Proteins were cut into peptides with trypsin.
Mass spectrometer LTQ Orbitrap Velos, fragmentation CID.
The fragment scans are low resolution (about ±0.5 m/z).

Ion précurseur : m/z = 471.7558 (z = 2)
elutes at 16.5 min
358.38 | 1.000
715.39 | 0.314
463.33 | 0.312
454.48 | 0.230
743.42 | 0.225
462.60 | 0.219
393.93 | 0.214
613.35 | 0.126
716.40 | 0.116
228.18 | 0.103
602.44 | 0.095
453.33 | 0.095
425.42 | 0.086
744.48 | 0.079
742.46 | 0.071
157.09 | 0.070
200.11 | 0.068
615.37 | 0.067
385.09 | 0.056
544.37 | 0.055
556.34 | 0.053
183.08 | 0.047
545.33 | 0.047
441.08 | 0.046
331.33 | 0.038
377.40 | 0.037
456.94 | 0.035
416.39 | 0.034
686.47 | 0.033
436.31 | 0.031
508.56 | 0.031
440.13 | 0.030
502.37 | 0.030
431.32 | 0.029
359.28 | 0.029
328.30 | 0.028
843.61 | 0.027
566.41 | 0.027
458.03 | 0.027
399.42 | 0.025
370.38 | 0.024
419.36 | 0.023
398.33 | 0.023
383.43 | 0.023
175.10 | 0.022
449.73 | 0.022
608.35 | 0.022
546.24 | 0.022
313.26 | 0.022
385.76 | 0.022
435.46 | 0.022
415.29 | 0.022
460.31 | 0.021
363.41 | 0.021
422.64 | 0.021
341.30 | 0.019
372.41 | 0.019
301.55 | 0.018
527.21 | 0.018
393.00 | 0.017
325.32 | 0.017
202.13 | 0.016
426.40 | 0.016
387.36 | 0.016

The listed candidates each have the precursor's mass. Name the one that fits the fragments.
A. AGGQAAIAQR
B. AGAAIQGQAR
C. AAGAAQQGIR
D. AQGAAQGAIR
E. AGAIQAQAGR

The answer is D. A count of matched b and y ions gives 3 for A, 6 for B, 6 for C, 13 for D and 9 for E.

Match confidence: 0.90
Peak assignments:
175.10 y_1
416.39 y_4
544.37 y_5
615.37 y_6
686.47 y_7
743.42 y_8
200.11 b_2
328.30 b_4
157.09 y_1-H2O
398.33 y_4-H2O
183.08 b_2-NH3
566.41 b_7-H2O
462.60 p-H2O²⁺
744.48 y_8 isotope